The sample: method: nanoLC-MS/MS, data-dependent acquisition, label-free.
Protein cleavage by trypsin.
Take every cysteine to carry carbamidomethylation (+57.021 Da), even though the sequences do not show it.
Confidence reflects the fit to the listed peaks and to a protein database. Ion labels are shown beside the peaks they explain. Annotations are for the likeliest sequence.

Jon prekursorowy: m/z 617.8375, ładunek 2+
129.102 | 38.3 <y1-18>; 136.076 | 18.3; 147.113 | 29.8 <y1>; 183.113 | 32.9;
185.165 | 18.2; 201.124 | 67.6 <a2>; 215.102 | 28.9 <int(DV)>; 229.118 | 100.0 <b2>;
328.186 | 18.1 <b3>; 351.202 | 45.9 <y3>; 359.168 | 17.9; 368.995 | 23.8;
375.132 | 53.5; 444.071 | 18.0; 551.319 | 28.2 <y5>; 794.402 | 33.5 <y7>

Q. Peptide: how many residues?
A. Peptide length = 11 residues.

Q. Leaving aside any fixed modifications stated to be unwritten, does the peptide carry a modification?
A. No modifications to list.

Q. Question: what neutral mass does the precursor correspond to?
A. Neutral mass: 1233.660 Da; formula: (m/z − 1.00728) × 2.

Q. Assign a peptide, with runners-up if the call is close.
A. IDVLENSLGFK - 99%